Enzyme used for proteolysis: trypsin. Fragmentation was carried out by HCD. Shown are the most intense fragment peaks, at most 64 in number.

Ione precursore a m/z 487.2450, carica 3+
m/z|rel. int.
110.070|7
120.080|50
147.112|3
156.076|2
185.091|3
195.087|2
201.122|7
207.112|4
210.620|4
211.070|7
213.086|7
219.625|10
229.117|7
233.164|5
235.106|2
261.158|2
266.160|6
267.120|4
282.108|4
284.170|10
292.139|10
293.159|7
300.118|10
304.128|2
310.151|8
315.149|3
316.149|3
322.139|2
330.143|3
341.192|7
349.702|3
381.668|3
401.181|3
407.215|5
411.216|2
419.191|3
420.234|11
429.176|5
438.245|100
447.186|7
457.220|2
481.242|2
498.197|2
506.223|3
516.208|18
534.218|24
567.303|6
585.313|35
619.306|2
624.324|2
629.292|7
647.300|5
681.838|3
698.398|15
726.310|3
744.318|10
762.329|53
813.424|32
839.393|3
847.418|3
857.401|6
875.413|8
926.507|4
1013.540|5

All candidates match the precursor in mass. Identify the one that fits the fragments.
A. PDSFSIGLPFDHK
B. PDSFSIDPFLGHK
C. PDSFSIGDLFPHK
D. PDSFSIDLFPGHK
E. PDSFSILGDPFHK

D, i.e. PDSFSIDLFPGHK. Compare the matched b and y ions: 13 for A, 17 for B, 13 for C, 22 for D and 13 for E.

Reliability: firm
Peak annotations: {"438.245": "y4", "762.329": "b7", "120.080": "Imm-F", "585.313": "y5", "813.424": "y7", "534.218": "b5", "516.208": "b5-H2O", "698.398": "y6", "420.234": "y4-H2O", "292.139": "internal PGH", "300.118": "b3", "219.625": "y4++", "284.170": "y2", "744.318": "b7-H2O", "875.413": "b8", "213.086": "b2", "629.292": "b6-H2O", "293.159": "y5++", "341.192": "y3", "447.186": "b4", "110.070": "Imm-H", "229.117": "internal ID", "201.122": "internal SI", "857.401": "b8-H2O", "266.160": "y2-H2O", "429.176": "b4-H2O", "1013.540": "y9", "233.164": "internal LF-CO", "407.215": "y7++", "647.300": "b6", "926.507": "y8", "207.112": "internal SF-CO", "282.108": "b3-H2O", "185.091": "a2", "847.418": "a8", "681.838": "y12++", "316.149": "internal SID", "506.223": "a5", "349.702": "y6++", "147.112": "y1", "419.191": "a4", "481.242": "precursor-H2O+++", "624.324": "y11++", "261.158": "internal LF", "195.087": "internal GH", "235.106": "internal SF", "322.139": "internal SFS", "619.306": "a6", "304.128": "internal SFS-H2O"}